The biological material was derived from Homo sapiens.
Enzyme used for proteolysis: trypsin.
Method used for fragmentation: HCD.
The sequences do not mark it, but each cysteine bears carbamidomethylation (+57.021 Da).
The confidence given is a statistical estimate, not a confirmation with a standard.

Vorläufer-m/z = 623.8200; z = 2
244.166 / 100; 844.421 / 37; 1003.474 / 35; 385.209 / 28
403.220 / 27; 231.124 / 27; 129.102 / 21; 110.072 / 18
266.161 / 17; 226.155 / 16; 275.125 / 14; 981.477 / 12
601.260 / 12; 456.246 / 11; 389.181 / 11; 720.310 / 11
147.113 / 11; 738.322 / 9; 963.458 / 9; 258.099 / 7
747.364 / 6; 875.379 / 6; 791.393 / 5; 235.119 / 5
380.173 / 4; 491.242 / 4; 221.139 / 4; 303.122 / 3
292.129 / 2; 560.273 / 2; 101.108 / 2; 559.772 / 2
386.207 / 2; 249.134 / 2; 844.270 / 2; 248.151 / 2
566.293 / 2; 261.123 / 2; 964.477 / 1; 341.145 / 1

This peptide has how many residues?
Residue count: 10.

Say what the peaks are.
| m/z | ion |
|---|---|
| 101.108 | a1+ |
| 110.072 | immonium H |
| 129.102 | y1-H2O+ |
| 147.113 | y1+ |
| 226.155 | y2-H2O+ |
| 235.119 | int(HP) |
| 244.166 | y2+ |
| 248.151 | b2-H2O+ |
| 249.134 | b2-NH3+ |
| 261.123 | int(PY) |
| 266.161 | b2+ |
| 275.125 | int(HH) |
| 292.129 | int(YQ) |
| 341.145 | int(QPD) |
| 385.209 | b3-H2O+ |
| 389.181 | int(PYQ) |
| 403.220 | b3+ |
| 456.246 | y4+ |
| 491.242 | y8++ |
| 559.772 | y9++ |
| 560.273 | y9++ M+1 |
| 566.293 | y5-H2O+ |
| 601.260 | int(PYQPD) |
| 747.364 | y6+ |
| 791.393 | b6+ |
| 844.421 | y7+ |
| 981.477 | y8+ |
| 1003.474 | b8+ |

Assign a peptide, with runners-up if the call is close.
KHHPYQPDPK 99%

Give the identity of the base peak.
m/z 244.166 is identified as y2+, representing the last 2 residues (PK), charge 1+.

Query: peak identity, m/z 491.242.
At m/z 491.242 the ion is y8++, which denotes the last 8 residues (HPYQPDPK), charge 2+.